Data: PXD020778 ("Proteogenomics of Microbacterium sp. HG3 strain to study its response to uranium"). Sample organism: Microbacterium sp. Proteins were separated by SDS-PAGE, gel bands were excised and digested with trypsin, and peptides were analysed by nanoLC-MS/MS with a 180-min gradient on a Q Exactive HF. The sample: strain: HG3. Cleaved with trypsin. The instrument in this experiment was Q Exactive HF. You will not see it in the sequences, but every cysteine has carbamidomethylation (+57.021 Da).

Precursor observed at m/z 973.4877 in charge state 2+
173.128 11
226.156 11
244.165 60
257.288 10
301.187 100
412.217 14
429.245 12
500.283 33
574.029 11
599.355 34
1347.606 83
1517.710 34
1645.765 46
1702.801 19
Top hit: SLEENQRVEFDVAQGPK (90%)
Modified residues: none
Chemical formula: C83H132N24O30
Calculated mass: 1944.9541 Da
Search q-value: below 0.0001
Protein: Cold-shock protein (NMQ05_00255, A0ACD4B6E2)
Position in protein: 42-58
Order not fixed by the main ion series: S1-D11, P16-K17
Fragment annotation: 244.165 = y2; 301.187 = y3; 429.245 = y4; 500.283 = y5; 599.355 = y6; 1347.606 = b11; 1517.710 = b13; 1645.765 = b14; 1702.801 = b15; 226.156 = y2-H2O; 412.217 = y4-NH3; 173.128 = a2